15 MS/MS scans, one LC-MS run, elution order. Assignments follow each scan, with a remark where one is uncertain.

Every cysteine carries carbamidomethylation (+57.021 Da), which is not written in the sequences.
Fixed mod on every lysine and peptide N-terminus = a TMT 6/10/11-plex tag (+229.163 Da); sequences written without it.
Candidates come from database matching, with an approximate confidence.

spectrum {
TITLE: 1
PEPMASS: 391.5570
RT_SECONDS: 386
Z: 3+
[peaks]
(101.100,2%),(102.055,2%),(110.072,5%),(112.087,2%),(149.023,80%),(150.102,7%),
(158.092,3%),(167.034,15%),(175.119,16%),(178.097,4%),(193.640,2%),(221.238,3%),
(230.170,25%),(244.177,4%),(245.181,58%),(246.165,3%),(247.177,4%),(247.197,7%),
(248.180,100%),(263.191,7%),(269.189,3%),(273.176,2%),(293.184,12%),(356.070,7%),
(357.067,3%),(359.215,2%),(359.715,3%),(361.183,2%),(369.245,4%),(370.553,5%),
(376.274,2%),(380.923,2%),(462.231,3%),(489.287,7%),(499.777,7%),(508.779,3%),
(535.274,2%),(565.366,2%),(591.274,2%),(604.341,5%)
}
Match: RPVETADR
Probability: 0.90
Explained peaks: immonium E 102.055, immonium R-NH3 112.087, y_1-NH3 158.092, y_1 175.119, b_1++ 193.640, tag ion 230.170, y_3 361.183, y_4 462.231, b_7++ 499.777, b_3-NH3 565.366, y_5 591.274

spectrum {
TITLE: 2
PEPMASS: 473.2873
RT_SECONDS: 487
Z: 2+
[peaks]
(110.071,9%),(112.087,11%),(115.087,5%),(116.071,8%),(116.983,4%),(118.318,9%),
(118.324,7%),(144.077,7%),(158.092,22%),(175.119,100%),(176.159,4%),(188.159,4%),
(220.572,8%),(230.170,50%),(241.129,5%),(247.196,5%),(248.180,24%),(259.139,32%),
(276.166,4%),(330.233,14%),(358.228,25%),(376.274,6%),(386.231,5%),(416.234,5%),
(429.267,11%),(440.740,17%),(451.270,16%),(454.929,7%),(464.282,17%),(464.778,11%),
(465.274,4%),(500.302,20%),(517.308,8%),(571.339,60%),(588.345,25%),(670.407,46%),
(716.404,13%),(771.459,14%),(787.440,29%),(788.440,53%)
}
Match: QAAAVTR
Probability: 0.99
Explained peaks: immonium R-NH3 112.087, y_1-NH3 158.092, y_1 175.119, tag ion 230.170, y_2-NH3 259.139, y_2 276.166, a_1 330.233, b_1 358.228, b_2 429.267, precursor-H2O++ 464.282, precursor-NH3++ 464.778, b_3 500.302, y_5 517.308, b_4 571.339, y_6 588.345, b_5 670.407, b_6 771.459

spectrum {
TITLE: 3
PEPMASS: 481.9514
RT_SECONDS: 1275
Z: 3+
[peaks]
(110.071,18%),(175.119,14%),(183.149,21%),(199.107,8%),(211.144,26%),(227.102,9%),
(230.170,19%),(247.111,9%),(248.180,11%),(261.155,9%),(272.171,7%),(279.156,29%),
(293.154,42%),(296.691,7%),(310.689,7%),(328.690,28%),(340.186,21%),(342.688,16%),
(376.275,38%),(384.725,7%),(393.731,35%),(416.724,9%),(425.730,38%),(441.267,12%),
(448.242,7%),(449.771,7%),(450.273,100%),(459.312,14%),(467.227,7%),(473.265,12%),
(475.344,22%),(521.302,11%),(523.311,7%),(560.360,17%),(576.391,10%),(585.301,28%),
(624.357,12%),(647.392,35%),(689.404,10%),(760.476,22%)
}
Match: AM(ox)HVIGDVK
Probability: 0.99
Explained peaks: immonium H 110.071, tag ion 230.170, b_3++ 293.154, b_4++ 342.688, y_1 376.275, b_2 448.242, y_2 475.344, b_3-CH4SO 521.302, b_3 585.301, y_4 647.392, y_5 760.476

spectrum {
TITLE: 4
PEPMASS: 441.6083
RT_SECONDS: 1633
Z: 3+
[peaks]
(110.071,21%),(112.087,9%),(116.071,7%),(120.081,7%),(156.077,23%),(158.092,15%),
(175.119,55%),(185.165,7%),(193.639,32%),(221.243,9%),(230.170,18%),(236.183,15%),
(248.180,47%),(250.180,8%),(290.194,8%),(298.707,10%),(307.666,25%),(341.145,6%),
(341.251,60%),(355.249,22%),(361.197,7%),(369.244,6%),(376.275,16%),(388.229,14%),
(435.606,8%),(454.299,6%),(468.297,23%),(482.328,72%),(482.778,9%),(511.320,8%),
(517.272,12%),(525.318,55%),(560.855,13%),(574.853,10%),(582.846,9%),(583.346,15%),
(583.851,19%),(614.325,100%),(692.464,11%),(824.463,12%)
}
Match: RLPLPENVR
Probability: 0.99
Explained peaks: immonium R-NH3 112.087, y_1-NH3 158.092, y_1 175.119, b_1++ 193.639, tag ion 230.170, b_2++ 250.180, b_3-NH3++ 290.194, b_3++ 298.707, y_5++ 307.666, internal PEN 341.145, b_4++ 355.249, y_3 388.229, precursor-H2O+++ 435.606, b_6++ 468.297, b_2-NH3 482.328, y_4 517.272, b_7++ 525.318, b_8++ 574.853, y_5 614.325, b_4-NH3 692.464, y_7 824.463

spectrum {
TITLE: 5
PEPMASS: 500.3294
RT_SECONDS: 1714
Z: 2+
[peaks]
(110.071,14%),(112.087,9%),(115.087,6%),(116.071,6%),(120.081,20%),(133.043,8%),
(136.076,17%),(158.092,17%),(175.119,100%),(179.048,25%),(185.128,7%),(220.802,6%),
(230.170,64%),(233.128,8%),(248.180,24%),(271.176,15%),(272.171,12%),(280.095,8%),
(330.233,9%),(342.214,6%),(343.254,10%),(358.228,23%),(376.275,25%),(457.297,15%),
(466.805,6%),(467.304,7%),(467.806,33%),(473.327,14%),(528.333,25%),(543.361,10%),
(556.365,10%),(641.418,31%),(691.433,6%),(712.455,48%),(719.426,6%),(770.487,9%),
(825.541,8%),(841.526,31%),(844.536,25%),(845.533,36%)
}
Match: QVALAIR
Probability: 0.99
Explained peaks: immonium R-NH3 112.087, y_1-NH3 158.092, y_1 175.119, internal AL 185.128, tag ion 230.170, y_2-NH3 271.176, a_1 330.233, y_3-NH3 342.214, b_1 358.228, b_2 457.297, b_3 528.333, y_5 543.361, b_4 641.418, b_5 712.455, b_6 825.541

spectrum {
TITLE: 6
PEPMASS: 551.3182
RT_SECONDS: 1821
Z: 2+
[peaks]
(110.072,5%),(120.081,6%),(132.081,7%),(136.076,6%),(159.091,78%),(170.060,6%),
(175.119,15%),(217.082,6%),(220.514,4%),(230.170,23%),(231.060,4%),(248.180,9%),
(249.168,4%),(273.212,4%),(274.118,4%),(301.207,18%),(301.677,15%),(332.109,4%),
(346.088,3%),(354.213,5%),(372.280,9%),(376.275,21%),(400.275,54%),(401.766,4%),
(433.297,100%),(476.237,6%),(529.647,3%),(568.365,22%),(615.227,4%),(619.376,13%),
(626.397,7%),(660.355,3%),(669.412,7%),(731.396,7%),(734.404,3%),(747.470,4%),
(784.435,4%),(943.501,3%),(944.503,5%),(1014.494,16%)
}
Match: MDLAAPVR
Probability: 0.90
Explained peaks: y_1 175.119, tag ion 230.170, y_3-NH3 354.213, b_2 476.237, y_6 626.397, b_4 660.355, b_5 731.396

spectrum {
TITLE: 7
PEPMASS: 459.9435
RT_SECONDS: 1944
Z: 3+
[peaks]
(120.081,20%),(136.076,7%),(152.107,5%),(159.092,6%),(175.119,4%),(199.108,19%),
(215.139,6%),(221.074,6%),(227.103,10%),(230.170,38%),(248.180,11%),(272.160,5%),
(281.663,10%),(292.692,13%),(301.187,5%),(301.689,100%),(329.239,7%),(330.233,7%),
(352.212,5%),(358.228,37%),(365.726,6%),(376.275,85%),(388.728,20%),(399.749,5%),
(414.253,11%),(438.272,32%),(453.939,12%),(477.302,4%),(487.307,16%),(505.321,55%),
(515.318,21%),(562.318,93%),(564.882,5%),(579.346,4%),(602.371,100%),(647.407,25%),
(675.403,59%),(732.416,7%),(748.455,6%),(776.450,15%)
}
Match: QFGLTPEK
Probability: 0.99
Explained peaks: immonium F 120.081, internal TP 199.108, internal LT 215.139, internal PE 227.103, tag ion 230.170, internal GLT 272.160, y_3++ 301.689, a_1 330.233, y_4++ 352.212, b_1 358.228, y_1 376.275, y_5-H2O++ 399.749, precursor-H2O+++ 453.939, a_2 477.302, y_2-H2O 487.307, y_2 505.321, b_3 562.318, y_3 602.371, a_4 647.407, b_4 675.403, a_5 748.455, b_5 776.450

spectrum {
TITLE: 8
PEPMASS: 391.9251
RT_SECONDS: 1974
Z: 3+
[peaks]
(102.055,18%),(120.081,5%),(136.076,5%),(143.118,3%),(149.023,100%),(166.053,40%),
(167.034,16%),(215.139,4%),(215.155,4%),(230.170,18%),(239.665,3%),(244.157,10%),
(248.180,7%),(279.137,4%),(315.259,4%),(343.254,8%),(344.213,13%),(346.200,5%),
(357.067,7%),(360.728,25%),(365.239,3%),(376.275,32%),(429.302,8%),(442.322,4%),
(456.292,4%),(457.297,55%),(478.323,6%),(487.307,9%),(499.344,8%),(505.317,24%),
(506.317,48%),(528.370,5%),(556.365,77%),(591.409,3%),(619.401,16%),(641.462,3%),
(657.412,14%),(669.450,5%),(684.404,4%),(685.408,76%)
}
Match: IVGGLEK
Probability: 0.99
Explained peaks: immonium E 102.055, tag ion 230.170, y_2-H2O++ 244.157, a_1 315.259, b_1 343.254, y_1 376.275, b_2 442.322, y_2-H2O 487.307, b_3 499.344, y_2 505.317, a_4 528.370, b_4 556.365, y_4-H2O 657.412, b_5 669.450

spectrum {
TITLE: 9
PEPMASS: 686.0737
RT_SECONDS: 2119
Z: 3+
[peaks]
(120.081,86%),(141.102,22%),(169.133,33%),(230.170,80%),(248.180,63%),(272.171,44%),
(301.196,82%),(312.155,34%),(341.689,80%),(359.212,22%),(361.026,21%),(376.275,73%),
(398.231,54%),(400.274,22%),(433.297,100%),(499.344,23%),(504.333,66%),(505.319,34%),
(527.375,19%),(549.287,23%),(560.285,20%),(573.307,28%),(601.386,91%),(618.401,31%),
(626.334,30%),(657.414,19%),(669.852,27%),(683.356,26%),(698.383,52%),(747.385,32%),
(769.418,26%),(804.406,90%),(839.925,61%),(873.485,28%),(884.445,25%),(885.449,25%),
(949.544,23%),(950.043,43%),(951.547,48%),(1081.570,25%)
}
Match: EIVDYQAAGFKK
Probability: 0.60
Alternative assignments: other 0.40
Explained peaks: immonium F 120.081, tag ion 230.170, b_1 359.212, y_1 376.275

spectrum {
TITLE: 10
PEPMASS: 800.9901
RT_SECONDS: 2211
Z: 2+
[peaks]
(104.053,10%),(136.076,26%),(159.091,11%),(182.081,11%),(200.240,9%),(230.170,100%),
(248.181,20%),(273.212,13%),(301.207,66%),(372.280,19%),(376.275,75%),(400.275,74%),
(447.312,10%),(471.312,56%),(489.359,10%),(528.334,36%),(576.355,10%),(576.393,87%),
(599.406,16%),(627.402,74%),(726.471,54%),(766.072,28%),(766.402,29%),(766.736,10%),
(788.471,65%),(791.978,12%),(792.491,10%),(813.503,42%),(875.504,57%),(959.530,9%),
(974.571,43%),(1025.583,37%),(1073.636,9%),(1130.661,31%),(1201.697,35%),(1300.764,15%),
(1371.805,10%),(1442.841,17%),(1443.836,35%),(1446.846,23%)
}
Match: AVAGVVSPDSLK
Probability: 0.99
Explained peaks: tag ion 230.170, a_1 273.212, b_1 301.207, a_2 372.280, y_1 376.275, b_2 400.275, b_3 471.312, y_2 489.359, b_4 528.334, y_3 576.393, a_5 599.406, b_5 627.402, b_6 726.471, y_5 788.471, precursor-H2O++ 791.978, b_7 813.503, y_6 875.504, y_7 974.571, b_9 1025.583, y_8 1073.636, y_9 1130.661, y_10 1201.697, y_11 1300.764

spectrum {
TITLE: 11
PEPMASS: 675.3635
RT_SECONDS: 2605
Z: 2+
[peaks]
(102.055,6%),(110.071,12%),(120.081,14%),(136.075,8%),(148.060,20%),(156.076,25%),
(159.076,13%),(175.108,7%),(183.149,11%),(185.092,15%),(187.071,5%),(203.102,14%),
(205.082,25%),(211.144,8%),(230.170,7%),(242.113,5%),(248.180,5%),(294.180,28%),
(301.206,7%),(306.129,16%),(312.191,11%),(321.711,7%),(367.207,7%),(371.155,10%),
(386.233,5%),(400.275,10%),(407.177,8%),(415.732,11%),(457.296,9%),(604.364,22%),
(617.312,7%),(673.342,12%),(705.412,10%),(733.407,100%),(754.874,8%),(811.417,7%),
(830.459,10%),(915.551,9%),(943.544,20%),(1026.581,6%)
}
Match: AVGFEPLTTGE
Probability: 0.99
Explained peaks: immonium E 102.055, immonium F 120.081, y_1 148.060, internal TG 159.076, internal TT-CO 175.108, internal PL-CO 183.149, internal TT-H2O 185.092, y_2-H2O 187.071, internal TT 203.102, y_2 205.082, internal PL 211.144, tag ion 230.170, internal PLT-H2O 294.180, b_1 301.206, y_3 306.129, internal PLT 312.191, b_2 400.275, y_4 407.177, b_3 457.296, b_4 604.364, y_6 617.312, a_5 705.412, b_5 733.407, b_6 830.459, a_7 915.551, b_7 943.544, b_8-H2O 1026.581

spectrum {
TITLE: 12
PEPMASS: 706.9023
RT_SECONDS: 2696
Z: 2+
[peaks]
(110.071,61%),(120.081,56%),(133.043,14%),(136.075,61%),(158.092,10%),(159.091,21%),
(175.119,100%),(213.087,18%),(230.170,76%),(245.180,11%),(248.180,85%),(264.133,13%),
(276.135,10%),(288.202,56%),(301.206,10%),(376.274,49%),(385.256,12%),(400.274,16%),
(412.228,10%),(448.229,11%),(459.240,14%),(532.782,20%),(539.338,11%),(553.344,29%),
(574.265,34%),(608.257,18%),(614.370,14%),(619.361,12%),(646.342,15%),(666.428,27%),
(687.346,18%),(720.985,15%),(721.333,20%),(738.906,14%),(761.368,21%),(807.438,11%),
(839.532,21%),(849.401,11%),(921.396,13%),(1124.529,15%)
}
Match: NDDIPLLLDR
Probability: 0.90
Explained peaks: y_1-NH3 158.092, y_1 175.119, tag ion 230.170, b_2 459.240, b_3 574.265, b_4 687.346, y_7 839.532

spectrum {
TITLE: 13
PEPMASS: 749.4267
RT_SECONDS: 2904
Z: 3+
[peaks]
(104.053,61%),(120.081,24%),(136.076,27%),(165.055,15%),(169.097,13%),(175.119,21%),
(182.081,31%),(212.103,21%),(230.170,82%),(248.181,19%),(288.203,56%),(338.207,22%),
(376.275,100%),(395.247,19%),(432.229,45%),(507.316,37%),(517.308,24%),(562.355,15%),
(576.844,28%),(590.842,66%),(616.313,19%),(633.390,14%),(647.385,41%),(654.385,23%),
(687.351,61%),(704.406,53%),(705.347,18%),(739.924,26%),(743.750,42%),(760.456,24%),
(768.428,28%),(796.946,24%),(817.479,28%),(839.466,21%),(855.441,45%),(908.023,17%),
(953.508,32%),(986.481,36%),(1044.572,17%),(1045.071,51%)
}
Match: SDKPFFINANFMK
Probability: 0.99
Explained peaks: immonium M 104.053, immonium F 120.081, tag ion 230.170, y_1 376.275, b_3++ 395.247, b_2 432.229, y_2 507.316, b_5++ 517.308, b_6++ 590.842, b_7++ 647.385, y_3 654.385, b_8++ 704.406, b_9++ 739.924, precursor-NH3+++ 743.750, y_4 768.428, b_10++ 796.946, y_5 839.466, y_11++ 908.023, y_6 953.508

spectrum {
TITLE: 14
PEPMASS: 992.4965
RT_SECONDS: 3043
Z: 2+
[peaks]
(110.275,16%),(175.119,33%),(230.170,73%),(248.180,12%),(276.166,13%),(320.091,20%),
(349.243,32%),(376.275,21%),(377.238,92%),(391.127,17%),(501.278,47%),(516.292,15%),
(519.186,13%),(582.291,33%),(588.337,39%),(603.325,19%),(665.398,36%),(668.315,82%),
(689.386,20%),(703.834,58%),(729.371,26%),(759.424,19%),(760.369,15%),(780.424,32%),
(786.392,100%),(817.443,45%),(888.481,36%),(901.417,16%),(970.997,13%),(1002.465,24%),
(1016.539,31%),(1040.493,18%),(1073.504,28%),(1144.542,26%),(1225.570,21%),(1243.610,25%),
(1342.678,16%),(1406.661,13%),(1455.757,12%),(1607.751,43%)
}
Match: FPGLDVAYCESPPFR
Probability: 0.90
Explained peaks: y_1 175.119, tag ion 230.170, a_1 349.243, b_1 377.238, y_4 516.292, y_5 603.325, b_5 759.424, y_10 1225.570, y_14 1607.751

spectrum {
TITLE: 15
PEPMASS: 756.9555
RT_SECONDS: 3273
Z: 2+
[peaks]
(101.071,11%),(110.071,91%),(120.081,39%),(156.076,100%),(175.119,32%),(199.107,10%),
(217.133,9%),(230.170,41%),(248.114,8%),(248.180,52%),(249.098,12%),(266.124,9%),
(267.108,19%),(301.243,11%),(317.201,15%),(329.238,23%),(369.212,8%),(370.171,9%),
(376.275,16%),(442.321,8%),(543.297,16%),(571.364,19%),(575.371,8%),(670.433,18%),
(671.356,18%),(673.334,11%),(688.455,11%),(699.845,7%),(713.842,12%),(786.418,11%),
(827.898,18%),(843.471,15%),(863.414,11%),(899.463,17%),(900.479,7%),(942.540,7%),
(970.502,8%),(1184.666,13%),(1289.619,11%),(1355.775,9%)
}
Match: VIEVPIVFPDR
Probability: 0.99
Explained peaks: immonium F 120.081, y_1 175.119, tag ion 230.170, a_1 301.243, b_1 329.238, y_3-NH3 370.171, b_2 442.321, b_3 571.364, b_4 670.433, y_7 843.471, y_8 942.540, y_10 1184.666

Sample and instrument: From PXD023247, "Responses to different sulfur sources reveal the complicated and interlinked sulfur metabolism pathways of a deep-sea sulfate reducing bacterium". Species: Oceanidesulfovibrio marinus. Sample conditions: run type: fraction series; strain: CS1; material: cells. For digestion, trypsin was used. Precursors were fragmented using HCD; instrument: Q Exactive Plus.